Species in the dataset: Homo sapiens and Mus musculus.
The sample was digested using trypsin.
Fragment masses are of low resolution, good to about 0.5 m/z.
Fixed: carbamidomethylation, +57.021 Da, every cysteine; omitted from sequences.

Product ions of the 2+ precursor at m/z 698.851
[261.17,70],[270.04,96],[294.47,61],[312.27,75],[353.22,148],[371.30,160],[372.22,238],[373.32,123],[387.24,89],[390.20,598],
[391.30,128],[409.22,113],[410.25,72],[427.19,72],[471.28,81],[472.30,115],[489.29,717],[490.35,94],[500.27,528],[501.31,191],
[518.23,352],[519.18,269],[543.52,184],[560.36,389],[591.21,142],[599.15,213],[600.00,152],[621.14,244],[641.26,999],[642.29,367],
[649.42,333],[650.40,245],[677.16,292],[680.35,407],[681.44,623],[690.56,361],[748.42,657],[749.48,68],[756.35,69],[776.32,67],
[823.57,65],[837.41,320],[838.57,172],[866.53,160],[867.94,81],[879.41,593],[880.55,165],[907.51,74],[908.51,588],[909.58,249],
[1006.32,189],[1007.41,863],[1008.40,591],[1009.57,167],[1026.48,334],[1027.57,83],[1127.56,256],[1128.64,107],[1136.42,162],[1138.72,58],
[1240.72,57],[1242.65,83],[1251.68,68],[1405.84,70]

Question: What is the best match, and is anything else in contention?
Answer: (carb)-LLTFMGMAVENK (0.90)

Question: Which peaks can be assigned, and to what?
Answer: 261.17 -> y2, 390.20 -> y3, 489.29 -> y4, 560.36 -> y5, 748.42 -> y7, 879.41 -> y8, 1026.48 -> y9, 1127.56 -> y10, 1240.72 -> y11, 621.14 -> y11++, 371.30 -> b3, 518.23 -> b4, 649.42 -> b5, 837.41 -> b7, 908.51 -> b8, 1007.41 -> b9, 1136.42 -> b10, 372.22 -> y3-H2O, 471.28 -> y4-H2O, 472.30 -> y4-NH3, 353.22 -> b3-H2O, 500.27 -> b4-H2O, 391.30 -> y3 isotope, 501.31 -> b4-H2O isotope, 749.48 -> y7 isotope, 838.57 -> b7 isotope, 880.55 -> y8 isotope, 909.58 -> b8 isotope, 1008.40 -> b9 isotope, 1027.57 -> y9 isotope, 1128.64 -> y10 isotope

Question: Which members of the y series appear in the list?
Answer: y2, y3, y4, y5, y7, y8, y9, y10 and y11.

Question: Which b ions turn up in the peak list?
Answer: b3, b4, b5, b7, b8, b9 and b10.